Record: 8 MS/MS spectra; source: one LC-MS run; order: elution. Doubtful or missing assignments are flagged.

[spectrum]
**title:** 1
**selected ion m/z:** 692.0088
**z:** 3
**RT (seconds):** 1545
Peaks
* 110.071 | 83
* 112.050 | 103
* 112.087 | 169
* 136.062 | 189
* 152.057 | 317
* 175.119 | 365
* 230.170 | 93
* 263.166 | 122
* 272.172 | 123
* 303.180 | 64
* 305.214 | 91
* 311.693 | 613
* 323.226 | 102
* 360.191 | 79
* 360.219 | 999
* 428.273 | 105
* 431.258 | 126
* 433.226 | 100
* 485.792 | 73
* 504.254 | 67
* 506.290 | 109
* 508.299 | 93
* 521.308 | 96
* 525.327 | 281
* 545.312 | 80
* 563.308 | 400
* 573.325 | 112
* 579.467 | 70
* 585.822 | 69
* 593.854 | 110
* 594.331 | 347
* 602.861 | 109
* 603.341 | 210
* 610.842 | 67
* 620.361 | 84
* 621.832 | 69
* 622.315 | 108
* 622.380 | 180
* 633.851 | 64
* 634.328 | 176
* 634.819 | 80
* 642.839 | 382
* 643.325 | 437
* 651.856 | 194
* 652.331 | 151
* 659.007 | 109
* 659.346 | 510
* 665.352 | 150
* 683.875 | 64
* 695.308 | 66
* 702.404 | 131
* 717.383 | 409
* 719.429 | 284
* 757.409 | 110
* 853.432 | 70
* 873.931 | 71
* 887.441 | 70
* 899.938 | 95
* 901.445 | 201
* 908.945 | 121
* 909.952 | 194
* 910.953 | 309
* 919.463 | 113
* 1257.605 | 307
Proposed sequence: (tmtpro)-SGGGPGPSGSET(ph)PPPPRR
Reliability: fair
Other candidates: (tmtpro)-SGGGPGPSGS(ph)ETPPPPRR (speculative); (tmtpro)-SGGGPGPS(ph)GSETPPPPRR (speculative)
Species: Homo sapiens
Precursor neutral mass: 2073.005 Da
Fragment matches (first sequence): immonium R-17 at 112.087, y1 at 175.119, y4^2+ at 263.166, y5-17^2+ at 303.180, whole tag at 305.214, y5^2+ at 311.693, y6^2+ at 360.219, y3 at 428.273, b2-18 at 431.258, b3 at 506.290, y4-17 at 508.299, y4 at 525.327, b4 at 563.308, y5 at 622.380, parent-98^3+ at 659.346, y6-17 at 702.404, b6 at 717.383, y6 at 719.429, b12-98 at 1257.605

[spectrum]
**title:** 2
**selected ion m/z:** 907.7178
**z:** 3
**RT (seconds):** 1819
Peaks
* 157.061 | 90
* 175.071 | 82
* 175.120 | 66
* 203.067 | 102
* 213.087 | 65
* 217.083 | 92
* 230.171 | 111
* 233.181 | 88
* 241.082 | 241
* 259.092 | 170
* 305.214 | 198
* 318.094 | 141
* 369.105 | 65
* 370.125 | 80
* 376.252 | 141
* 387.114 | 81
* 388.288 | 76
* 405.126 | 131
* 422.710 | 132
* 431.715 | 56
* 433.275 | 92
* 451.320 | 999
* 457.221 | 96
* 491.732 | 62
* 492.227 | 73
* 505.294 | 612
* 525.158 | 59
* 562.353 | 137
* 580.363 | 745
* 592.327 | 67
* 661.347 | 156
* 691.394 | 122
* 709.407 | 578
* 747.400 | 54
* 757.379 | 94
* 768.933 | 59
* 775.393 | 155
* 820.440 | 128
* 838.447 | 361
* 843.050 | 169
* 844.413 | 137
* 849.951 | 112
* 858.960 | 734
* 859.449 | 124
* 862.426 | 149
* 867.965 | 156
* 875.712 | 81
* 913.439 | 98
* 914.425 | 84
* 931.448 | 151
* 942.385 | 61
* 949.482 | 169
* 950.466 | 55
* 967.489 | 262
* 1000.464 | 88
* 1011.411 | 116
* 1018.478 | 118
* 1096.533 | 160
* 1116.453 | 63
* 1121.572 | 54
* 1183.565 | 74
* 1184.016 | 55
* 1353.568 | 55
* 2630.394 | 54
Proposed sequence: (tmtpro)-AESS(ph)NSSSSDDSSEEEEEK(tmtpro)
Reliability: good
Other candidates: (tmtpro)-AESSNS(ph)SSSDDSSEEEEEK(tmtpro) (speculative)
Formula: C91[13C]14H168N23[15N]4O54P
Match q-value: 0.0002
Species: Homo sapiens
Precursor neutral mass: 2720.132 Da
Fragment matches (first sequence): int SS-18 at 157.061, int SS at 175.071, int SD at 203.067, int ES at 217.083, int EE-18 at 241.082, int EE at 259.092, whole tag at 305.214, int SDD at 318.094, b1 at 376.252, int SSDD at 405.126, y1 at 451.320, b2 at 505.294, y2-18 at 562.353, y2 at 580.363, b3 at 592.327, b4-98 at 661.347, y3-18 at 691.394, y3 at 709.407, b5-98 at 775.393, y4-18 at 820.440, y4 at 838.447, b6-98 at 862.426, b6-18 at 942.385, y5-18 at 949.482, y5-17 at 950.466, y5 at 967.489, y6 at 1096.533, b8-18 at 1116.453, y7 at 1183.565, b11-98 at 1353.568

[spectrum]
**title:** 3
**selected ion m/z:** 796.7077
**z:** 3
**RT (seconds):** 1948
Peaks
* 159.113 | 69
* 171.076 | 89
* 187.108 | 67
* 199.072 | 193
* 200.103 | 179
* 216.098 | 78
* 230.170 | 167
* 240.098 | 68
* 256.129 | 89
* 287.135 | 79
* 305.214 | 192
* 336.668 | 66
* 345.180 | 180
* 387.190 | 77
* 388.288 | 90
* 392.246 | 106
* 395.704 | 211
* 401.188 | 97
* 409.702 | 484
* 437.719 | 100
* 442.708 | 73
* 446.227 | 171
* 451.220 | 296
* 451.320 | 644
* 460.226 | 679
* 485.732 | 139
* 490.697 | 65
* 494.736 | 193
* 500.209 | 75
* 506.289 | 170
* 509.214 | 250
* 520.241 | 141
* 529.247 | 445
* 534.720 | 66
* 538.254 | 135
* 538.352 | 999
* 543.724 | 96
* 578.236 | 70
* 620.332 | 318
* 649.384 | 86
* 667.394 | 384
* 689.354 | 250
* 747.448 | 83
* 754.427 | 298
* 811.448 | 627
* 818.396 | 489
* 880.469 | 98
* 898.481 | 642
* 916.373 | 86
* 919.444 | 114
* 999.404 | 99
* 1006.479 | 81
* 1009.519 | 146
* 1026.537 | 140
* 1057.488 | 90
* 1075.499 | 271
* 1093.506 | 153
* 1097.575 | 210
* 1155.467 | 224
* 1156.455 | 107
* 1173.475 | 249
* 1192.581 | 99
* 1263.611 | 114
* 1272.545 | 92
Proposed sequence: (tmtpro)-SNNS(ph)ETSSVAQSGSESK(tmtpro) picked at isotope +1
Reliability: good
Formula: C80[13C]14H158N23[15N]4O42P
Precursor neutral mass: 2387.101 Da (M+1 peak)
Fragment matches: int SV-28 at 159.113, int SV at 187.108, int AQ at 200.103, int QS at 216.098, int AQS at 287.135, whole tag at 305.214, int SSVA at 345.180, b1 at 392.246, y1 at 451.320, b2 at 506.289, y2 at 538.352, b3 at 620.332, y3-18 at 649.384, y3 at 667.394, b4-98 at 689.354, y4 at 754.427, y5 at 811.448, b5-98 at 818.396, y6-18 at 880.469, y6 at 898.481, b5 at 916.373, b6-98 at 919.444, b6-18 at 999.404, b7-98 at 1006.479, y7-17 at 1009.519, y7 at 1026.537, b8-98 at 1093.506, y8 at 1097.575, b8-18 at 1173.475, b9-98 at 1192.581, b10-98 at 1263.611, b9-18 at 1272.545

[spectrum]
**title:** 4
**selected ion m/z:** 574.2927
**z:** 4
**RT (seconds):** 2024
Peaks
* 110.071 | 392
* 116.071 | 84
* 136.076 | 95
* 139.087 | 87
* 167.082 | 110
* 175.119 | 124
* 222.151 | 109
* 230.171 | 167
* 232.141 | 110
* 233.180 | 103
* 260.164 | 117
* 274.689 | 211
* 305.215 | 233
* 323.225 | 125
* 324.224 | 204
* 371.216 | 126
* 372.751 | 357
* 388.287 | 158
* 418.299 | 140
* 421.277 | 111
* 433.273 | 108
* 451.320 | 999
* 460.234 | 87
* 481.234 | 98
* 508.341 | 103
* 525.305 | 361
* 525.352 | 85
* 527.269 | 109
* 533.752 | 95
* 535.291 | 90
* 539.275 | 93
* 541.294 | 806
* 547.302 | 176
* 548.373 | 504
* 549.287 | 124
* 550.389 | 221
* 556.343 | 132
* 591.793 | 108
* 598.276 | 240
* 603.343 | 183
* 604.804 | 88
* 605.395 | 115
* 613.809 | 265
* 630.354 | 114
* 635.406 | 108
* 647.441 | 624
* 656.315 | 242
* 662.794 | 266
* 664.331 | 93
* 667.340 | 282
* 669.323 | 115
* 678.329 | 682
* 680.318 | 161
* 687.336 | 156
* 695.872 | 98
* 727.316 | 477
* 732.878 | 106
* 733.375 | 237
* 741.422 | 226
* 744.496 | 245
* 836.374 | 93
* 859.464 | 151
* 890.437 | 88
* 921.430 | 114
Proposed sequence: (tmtpro)-RHTS(ph)AEEEEPPPVK(tmtpro)
Reliability: fair
Other candidates: (tmtpro)-RHT(ph)SAEEEEPPPVK(tmtpro) (speculative)
Species: Homo sapiens
Precursor neutral mass: 2293.142 Da
Fragment matches (first sequence): immonium H at 110.071, whole tag at 305.215, y3^2+ at 324.224, y4^2+ at 372.751, y5^2+ at 421.277, y1 at 451.320, b6^2+ at 533.752, b7-98^2+ at 549.287, y2 at 550.389, b7^2+ at 598.276, b8-98^2+ at 613.809, y3 at 647.441, b8^2+ at 662.794, b9-98^2+ at 678.329, b9^2+ at 727.316, y4 at 744.496

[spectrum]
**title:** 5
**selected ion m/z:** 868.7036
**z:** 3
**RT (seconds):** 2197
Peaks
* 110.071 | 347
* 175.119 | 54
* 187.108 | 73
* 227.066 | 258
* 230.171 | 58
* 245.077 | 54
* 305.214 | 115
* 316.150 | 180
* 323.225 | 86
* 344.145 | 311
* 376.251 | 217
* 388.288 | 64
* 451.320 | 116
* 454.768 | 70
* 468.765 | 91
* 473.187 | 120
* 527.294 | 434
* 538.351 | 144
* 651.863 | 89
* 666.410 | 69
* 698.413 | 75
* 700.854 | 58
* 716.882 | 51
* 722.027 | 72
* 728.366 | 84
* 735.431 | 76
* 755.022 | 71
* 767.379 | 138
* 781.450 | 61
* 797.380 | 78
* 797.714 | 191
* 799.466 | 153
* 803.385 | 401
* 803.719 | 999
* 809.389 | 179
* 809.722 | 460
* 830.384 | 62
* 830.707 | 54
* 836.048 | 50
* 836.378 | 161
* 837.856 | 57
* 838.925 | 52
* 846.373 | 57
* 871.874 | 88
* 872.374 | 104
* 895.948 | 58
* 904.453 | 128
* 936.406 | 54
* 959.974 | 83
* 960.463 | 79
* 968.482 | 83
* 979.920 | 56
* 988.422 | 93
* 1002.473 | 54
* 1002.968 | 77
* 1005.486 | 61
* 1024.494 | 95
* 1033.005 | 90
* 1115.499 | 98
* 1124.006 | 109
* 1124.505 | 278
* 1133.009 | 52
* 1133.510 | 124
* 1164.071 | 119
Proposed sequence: (ac)-SDVEENNFEGRES(ph)RS(ph)QSK(tmtpro)
Reliability: good
Formula: C93[13C]7H161N29[15N]2O46P2
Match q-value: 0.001
Species: Homo sapiens
Precursor neutral mass: 2603.089 Da
Fragment matches: b2-18 at 227.066, b2 at 245.077, whole tag at 305.214, a3 at 316.150, b3 at 344.145, y1 at 451.320, b4 at 473.187, y2 at 538.351, y3 at 666.410, y9-98^2+ at 700.854, y4-98 at 735.431, parent-98^3+ at 836.048, y12-17^2+ at 936.406

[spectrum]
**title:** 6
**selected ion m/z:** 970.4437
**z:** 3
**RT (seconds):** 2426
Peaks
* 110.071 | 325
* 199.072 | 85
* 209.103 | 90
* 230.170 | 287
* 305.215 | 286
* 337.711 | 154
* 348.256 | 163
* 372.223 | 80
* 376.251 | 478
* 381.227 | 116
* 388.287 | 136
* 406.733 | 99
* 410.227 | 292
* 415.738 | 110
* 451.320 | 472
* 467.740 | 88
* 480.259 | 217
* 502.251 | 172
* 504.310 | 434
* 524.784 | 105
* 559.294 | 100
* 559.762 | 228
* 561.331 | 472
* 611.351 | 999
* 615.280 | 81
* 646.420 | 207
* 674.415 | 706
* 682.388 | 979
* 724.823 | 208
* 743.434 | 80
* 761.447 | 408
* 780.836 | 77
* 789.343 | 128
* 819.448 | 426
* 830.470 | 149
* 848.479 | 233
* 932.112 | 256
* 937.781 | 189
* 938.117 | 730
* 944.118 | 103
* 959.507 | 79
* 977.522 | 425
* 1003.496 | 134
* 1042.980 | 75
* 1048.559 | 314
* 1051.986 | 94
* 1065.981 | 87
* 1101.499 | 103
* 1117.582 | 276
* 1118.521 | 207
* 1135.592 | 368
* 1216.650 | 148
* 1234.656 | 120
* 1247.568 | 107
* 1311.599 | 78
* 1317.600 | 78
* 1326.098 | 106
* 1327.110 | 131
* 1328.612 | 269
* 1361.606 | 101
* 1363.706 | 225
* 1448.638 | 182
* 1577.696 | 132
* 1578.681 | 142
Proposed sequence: (tmtpro)-AQGLSSEASVESNEDS(ph)DHAC(cam)K(tmtpro)
Reliability: firm
Formula: C102[13C]14H188N29[15N]4O49PS
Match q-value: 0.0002
Species: Homo sapiens
Precursor neutral mass: 2908.309 Da
Fragment matches: immonium H at 110.071, int HA at 209.103, whole tag at 305.215, a1 at 348.256, b1 at 376.251, y4^2+ at 410.227, y1 at 451.320, y5^2+ at 467.740, y6-98^2+ at 502.251, b2 at 504.310, y7-98^2+ at 559.762, b3 at 561.331, y2 at 611.351, a4 at 646.420, b4 at 674.415, y3 at 682.388, y10-98^2+ at 724.823, b5-18 at 743.434, b5 at 761.447, y11-98^2+ at 789.343, y4 at 819.448, b6-18 at 830.470, b6 at 848.479, parent-98^3+ at 937.781, b7-18 at 959.507, b7 at 977.522, y6-98 at 1003.496, b8 at 1048.559, b9-18 at 1117.582, y7-98 at 1118.521, b9 at 1135.592, b10-18 at 1216.650, b10 at 1234.656, y8-98 at 1247.568, y9-98 at 1361.606, b11 at 1363.706, y10-98 at 1448.638, y11-98 at 1577.696

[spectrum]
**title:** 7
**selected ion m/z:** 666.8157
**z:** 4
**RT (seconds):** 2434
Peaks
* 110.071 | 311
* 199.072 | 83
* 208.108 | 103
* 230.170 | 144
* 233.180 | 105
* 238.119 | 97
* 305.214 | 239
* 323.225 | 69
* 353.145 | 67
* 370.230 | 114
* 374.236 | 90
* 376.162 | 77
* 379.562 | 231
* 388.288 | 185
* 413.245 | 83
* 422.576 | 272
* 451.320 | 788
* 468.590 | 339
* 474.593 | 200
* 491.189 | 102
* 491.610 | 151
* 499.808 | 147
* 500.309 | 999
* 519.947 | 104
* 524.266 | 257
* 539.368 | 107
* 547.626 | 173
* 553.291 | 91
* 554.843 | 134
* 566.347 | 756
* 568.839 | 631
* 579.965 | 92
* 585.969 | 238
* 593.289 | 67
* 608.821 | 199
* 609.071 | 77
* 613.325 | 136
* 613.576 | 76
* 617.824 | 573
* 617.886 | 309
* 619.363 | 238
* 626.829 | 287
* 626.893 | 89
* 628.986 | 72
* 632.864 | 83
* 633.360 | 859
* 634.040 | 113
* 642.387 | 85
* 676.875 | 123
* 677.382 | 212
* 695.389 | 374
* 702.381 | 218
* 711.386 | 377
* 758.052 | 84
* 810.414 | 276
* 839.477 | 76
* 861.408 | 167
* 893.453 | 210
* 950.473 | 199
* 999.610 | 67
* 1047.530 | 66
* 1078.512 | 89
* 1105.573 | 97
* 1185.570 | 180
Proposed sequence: (tmtpro)-K(tmtpro)FDHESS(ph)PGT(ph)DEDK(tmtpro)
Reliability: firm
Formula: C90[13C]21H175N21[15N]6O43P2
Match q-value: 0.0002
Species: Homo sapiens
Precursor neutral mass: 2663.234 Da
Fragment matches: immonium H at 110.071, whole tag at 305.214, b4^3+ at 379.562, b5^3+ at 422.576, y1 at 451.320, b3^2+ at 500.309, y7-98^2+ at 524.266, y2 at 566.347, b4^2+ at 568.839, b5^2+ at 633.360, b6^2+ at 676.875, y3-18 at 677.382, y3 at 695.389, b7-98^2+ at 711.386, y4 at 810.414, y5-98 at 893.453, y6-98 at 950.473, b3 at 999.610, y7-98 at 1047.530

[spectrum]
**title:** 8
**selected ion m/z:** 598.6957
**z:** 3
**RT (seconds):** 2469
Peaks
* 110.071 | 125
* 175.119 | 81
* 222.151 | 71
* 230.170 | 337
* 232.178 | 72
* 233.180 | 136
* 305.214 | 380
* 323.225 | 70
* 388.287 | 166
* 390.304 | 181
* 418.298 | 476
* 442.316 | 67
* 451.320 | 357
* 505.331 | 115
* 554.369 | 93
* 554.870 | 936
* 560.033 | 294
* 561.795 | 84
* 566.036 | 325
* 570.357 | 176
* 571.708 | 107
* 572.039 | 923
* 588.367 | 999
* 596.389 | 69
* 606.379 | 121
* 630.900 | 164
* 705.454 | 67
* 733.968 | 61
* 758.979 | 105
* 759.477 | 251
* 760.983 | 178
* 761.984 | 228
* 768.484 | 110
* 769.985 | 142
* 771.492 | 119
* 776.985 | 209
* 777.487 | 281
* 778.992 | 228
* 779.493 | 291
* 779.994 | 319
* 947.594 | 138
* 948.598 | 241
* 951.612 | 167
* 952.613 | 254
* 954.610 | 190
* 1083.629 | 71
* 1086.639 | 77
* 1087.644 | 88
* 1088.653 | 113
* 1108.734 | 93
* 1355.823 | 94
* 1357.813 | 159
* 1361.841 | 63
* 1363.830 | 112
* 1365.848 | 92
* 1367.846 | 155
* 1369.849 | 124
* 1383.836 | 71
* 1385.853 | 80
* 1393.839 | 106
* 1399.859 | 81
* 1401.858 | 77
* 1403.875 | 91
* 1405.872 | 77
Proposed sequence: (tmtpro)-LST(ph)PQK(tmtpro)K(tmtpro)
Reliability: firm
Formula: C59[13C]21H140N13[15N]6O23P
Precursor neutral mass: 1793.065 Da
Fragment matches: whole tag at 305.214, a1 at 390.304, b1 at 418.298, y2^2+ at 442.316, y1 at 451.320, b2 at 505.331, y4^2+ at 554.870, parent-98^3+ at 566.036, b3-98 at 588.367, y5-98^2+ at 596.389, y4 at 1108.734

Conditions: Derived from Homo sapiens. Experimental condition: strain: HEC-50B; material: cells; time: 12 days culture; extract: phosphopeptides (Fe-NTA enrichment); mixed conditions: wild type and MAPK14 knockout, 2D monolayer and 3D spheroid; fraction: 1. Cleavage enzyme: trypsin. The spectra come from Orbitrap Exploris 480, and fragmentation was by HCD.